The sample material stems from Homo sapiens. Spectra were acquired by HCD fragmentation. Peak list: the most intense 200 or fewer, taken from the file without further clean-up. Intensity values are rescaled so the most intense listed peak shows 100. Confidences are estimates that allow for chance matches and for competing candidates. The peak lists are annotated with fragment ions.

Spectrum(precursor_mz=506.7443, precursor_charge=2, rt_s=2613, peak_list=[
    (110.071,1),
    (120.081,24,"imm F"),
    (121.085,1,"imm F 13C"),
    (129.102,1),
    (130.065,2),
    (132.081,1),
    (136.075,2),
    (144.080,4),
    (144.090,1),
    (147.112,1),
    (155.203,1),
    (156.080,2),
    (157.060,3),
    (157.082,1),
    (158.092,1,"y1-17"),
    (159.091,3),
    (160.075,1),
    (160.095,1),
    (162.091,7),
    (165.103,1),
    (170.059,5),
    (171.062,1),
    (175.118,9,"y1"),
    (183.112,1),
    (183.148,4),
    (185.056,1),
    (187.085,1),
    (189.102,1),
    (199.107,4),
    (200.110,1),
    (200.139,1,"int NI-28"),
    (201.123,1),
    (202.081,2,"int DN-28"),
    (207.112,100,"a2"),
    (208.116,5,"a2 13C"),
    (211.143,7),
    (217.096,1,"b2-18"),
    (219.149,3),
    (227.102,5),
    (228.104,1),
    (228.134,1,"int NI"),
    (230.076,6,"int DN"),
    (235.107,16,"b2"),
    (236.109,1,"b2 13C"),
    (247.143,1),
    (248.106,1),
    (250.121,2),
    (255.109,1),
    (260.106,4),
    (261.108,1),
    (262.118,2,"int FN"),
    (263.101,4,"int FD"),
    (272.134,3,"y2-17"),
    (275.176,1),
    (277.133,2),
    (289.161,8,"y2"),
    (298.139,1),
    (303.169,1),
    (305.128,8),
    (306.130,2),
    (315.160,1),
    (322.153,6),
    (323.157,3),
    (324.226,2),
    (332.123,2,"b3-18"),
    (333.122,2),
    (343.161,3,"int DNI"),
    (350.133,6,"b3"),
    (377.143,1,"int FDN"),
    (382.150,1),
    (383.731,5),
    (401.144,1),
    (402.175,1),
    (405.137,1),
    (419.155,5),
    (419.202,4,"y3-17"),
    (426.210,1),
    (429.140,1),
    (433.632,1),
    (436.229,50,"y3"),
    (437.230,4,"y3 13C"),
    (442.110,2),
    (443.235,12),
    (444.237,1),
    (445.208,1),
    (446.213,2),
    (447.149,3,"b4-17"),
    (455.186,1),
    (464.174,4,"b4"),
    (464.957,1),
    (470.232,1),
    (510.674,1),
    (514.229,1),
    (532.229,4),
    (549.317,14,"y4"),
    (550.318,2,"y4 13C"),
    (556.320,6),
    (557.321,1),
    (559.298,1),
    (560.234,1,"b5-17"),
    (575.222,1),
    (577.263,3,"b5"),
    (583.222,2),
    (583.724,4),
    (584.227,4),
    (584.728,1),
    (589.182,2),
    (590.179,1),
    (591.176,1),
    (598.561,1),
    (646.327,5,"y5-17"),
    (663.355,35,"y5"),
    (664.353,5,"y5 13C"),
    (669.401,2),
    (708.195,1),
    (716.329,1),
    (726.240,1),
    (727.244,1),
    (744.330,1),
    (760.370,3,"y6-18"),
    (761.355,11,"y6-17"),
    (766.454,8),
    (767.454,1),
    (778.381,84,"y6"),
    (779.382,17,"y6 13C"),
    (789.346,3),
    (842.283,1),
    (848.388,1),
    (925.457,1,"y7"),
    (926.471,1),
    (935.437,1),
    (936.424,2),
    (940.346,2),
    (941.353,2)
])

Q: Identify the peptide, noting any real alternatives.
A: SFDNIFNR
Estimated confidence: very high